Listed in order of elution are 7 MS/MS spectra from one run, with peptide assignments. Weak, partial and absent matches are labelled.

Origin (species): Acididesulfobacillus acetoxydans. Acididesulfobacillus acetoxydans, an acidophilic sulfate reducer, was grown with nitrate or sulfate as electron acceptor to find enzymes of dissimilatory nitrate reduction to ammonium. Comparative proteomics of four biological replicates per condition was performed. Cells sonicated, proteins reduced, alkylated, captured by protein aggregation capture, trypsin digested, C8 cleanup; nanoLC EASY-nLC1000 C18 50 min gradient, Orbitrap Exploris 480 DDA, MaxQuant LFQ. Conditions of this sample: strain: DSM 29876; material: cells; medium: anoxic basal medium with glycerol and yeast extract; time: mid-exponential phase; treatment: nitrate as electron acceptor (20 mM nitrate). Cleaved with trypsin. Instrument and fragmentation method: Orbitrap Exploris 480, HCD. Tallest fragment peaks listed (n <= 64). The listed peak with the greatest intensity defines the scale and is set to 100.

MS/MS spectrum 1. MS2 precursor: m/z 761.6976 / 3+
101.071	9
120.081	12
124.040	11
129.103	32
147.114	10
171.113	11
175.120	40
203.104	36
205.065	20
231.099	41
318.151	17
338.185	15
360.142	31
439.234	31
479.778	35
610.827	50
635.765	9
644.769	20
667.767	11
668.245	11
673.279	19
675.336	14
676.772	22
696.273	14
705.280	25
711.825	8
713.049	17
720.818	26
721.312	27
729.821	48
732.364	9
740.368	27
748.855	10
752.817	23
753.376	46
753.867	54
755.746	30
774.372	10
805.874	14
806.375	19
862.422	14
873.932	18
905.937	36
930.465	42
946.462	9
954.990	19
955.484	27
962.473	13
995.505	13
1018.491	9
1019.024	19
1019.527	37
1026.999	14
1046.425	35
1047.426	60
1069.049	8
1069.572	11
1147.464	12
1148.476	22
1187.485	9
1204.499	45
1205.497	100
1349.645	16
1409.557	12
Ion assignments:
- y1, 175.120
- y8, 930.465
- y12, 1349.645
- y12++, 675.336
- y13++, 748.855
- y14++, 805.874
- y15++, 862.422
- y16++, 905.937
- y17++, 962.473
- y18++, 1026.999
- b2, 231.099
- b3, 360.142
- y16-CH4SO++, 873.932
- y18-NH3++, 1018.491
- a2, 203.104
- p-CH4SO+++, 740.368
- Q immonium, 101.071
- F immonium, 120.081
- y14++ M+1, 806.375
Best match: TEELSLNM(+15.99)GPQHPSMHGVFR
Assignment confidence: probable, 90%
Modified residues: oxidation on M8 | Monoisotopic mass: 2282.0572 Da | Source protein: NADH-quinone oxidoreductase subunit D (nuoD, A0A8S0X0P8)

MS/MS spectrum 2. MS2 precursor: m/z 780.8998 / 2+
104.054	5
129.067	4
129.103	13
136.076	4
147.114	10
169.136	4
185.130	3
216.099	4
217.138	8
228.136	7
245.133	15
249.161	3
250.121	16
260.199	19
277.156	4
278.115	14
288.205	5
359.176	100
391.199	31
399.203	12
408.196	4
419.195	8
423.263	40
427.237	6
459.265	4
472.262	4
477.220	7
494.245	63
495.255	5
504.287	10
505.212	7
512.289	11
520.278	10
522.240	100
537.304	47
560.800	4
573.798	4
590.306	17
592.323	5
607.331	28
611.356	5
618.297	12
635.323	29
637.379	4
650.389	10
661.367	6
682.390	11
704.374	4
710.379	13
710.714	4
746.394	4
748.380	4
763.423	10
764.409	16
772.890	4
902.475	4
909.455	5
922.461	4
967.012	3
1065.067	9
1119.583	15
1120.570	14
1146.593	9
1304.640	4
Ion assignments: no ion series assigned
Best match: unknown

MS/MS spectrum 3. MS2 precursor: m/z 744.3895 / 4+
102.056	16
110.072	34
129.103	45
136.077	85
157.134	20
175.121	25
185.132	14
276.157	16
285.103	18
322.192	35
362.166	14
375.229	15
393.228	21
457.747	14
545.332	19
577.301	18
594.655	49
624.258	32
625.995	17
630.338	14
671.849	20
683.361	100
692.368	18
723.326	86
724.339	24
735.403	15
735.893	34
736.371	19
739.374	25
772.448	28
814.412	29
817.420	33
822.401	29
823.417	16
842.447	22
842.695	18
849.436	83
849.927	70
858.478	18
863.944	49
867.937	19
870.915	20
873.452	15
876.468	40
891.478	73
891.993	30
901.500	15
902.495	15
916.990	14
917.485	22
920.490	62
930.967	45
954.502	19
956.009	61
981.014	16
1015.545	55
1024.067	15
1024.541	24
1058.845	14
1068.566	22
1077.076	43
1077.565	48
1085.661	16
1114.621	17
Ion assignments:
- y2, 276.157
- y3, 375.229
- y5, 545.332
- y7, 772.448
- y8, 901.500
- y9, 1015.545
- y10, 1114.621
- y15++, 873.452
- y19++, 1077.076
- b2, 285.103
- b7, 624.258
- b8, 723.326
- b8++, 362.166
- b9, 822.401
- b14++, 671.849
- b17++, 849.436
- b18++, 930.967
- y1-H2O, 129.103
- y11-H2O++, 630.338
- y19-NH3++, 1068.566
- E immonium, 102.056
- H immonium, 110.072
- Y immonium, 136.077
Best match: M(+15.99)HGGGPAVVPGRPIPEEYVNENLGLVEK
Assignment confidence: secure, 99%
Modified residues: oxidation on M1 | Monoisotopic mass: 2973.5018 Da | Source protein: Formate--tetrahydrofolate ligase (fhs, A0A8S0VVP6)

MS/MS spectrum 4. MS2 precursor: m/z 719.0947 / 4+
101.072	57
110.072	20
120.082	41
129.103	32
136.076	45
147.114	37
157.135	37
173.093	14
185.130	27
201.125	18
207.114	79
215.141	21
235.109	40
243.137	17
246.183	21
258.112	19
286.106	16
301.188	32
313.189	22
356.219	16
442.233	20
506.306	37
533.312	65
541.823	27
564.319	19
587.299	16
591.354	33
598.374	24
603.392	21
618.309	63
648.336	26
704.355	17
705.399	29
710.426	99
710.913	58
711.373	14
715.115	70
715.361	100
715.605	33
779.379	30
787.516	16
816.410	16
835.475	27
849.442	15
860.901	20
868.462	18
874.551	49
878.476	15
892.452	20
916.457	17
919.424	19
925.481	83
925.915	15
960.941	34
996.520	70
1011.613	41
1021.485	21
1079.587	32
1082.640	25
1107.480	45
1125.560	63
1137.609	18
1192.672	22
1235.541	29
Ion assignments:
- y1, 147.114
- y5, 533.312
- y6, 648.336
- y7, 779.379
- y9, 1021.485
- y1-H2O, 129.103
- y2-NH3, 201.125
- b3-H2O, 286.106
- Q immonium, 101.072
- F immonium, 120.082
Best match: STDPGSKDKGGELGFFTQNQMDPAFAK
Assignment confidence: uncertain, 60%
Likely interfering peptide: ALQEAGYNPFSLK (2+), giving b2 185.130, b3 313.189, b4 442.233, y5 591.354, y6 705.399, y7 868.462, y8 925.481, y9 996.520, y10 1125.560

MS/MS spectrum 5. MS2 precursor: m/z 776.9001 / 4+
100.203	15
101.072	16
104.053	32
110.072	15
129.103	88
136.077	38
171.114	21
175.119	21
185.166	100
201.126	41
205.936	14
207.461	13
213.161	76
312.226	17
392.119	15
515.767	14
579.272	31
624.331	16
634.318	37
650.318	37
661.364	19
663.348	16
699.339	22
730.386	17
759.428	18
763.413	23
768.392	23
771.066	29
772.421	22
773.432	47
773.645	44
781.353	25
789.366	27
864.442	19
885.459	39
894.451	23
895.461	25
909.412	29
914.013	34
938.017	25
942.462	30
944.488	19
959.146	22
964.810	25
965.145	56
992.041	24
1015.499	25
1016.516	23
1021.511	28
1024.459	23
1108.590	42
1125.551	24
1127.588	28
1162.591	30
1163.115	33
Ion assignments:
- y1, 175.119
- y4, 579.272
- y5, 650.318
- y6, 781.353
- y8, 909.412
- y26+++, 964.810
- b2, 213.161
- b3, 312.226
- b6, 661.364
- b22++, 1162.591
- b7-NH3, 772.421
- a2, 185.166
- M immonium, 104.053
- H immonium, 110.072
- Y immonium, 136.077
- y26+++ M+1, 965.145
Best match: IVVAYDKTGKPITTHDLEVDGAMAAWM(+15.99)R
Assignment confidence: favoured, 80%
Close rivals: IVVAYDKTGKPITTHDLEVDGAM(+15.99)AAWMR - outside chance, 10%
Source protein: Formate--tetrahydrofolate ligase (fhs, A0A8S0VVP6)

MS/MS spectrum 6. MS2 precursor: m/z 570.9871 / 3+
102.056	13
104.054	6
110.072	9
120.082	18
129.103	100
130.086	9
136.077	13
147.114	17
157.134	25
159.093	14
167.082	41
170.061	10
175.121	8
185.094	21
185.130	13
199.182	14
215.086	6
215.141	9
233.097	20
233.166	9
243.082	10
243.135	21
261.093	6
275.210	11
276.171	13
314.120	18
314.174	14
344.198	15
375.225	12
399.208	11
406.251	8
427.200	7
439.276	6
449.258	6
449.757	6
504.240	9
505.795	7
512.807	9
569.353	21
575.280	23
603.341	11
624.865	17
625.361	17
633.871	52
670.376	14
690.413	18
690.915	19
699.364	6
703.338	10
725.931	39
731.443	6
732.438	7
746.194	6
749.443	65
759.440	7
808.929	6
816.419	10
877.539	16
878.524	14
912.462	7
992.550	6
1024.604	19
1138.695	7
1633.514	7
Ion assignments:
- y1, 147.114
- y2, 275.210
- y3, 406.251
- y6, 749.443
- y6++, 375.225
- y7, 877.539
- y7++, 439.276
- y8, 1024.604
- y8++, 512.807
- y9++, 569.353
- y10++, 633.871
- y11++, 690.413
- y12++, 725.931
- b2, 261.093
- y1-H2O, 129.103
- y1-NH3, 130.086
- y10-H2O++, 624.865
- y10-NH3++, 625.361
- b2-H2O, 243.082
- b3-H2O, 314.120
- b4-H2O, 427.200
- a1, 102.056
- a2, 233.097
- AL-CO internal, 157.134
- AL internal, 185.130
- LE-CO internal, 215.141
- LE internal, 243.135
- FK internal, 276.171
- ALE internal, 314.174
- PFV internal, 344.198
- M immonium, 104.054
- F immonium, 120.082
- y11++ M+1, 690.915
Best match: EMALELFKPFVMKK
Assignment confidence: secure, 99%
Modified residues: none | Monoisotopic mass: 1709.9249 Da | Source protein: DNA-directed RNA polymerase subunit beta' (rpoC, A0A8S0WLQ8)

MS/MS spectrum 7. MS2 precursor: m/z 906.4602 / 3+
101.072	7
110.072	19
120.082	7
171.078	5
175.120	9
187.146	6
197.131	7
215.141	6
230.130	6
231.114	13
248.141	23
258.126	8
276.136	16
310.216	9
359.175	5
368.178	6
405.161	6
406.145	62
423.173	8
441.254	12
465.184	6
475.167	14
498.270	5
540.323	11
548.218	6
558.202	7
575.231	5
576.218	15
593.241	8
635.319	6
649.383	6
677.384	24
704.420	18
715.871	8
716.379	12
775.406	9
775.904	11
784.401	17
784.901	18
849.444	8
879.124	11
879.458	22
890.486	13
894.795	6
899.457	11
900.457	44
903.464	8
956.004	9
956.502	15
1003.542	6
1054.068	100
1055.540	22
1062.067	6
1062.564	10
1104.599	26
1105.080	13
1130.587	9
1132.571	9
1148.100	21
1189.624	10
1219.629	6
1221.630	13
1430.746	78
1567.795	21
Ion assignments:
- y1, 175.120
- y6, 704.420
- y8, 890.486
- y9, 1003.542
- y10, 1104.599
- y11, 1219.629
- y13, 1430.746
- y13++, 715.871
- y14, 1567.795
- y14++, 784.401
- y16++, 899.457
- y17++, 956.004
- y19++, 1054.068
- y21++, 1148.100
- y22++, 1221.630
- b2, 276.136
- b3, 423.173
- y14-H2O++, 775.406
- y14-NH3++, 775.904
- y22-CH4SO++, 1189.624
- b2-H2O, 258.126
- b3-CH4SO, 359.175
- b3-H2O, 405.161
- b3-NH3, 406.145
- b5-H2O, 593.241
- b10-H2O, 1132.571
- b11-H2O++, 635.319
- a1, 101.072
- a2, 248.141
- p-H2O+++, 900.457
- TI-CO internal, 187.146
- PV internal, 197.131
- TI internal, 215.141
- PVI internal, 310.216
- MVH internal, 368.178
- PVIM internal, 441.254
- PVIMV internal, 540.323
- PVIMVH internal, 677.384
- H immonium, 110.072
- F immonium, 120.082
- y13++ M+1, 716.379
- y14++ M+1, 784.901
- y17++ M+1, 956.502
Best match: QFM(+15.99)STPVIMVHPNDTIADTIALMR
Assignment confidence: secure, 99%
Modified residues: oxidation on M3 | Monoisotopic mass: 2716.3387 Da | Source protein: CBS domain protein (DEACI_0430, A0A8S0WVR3)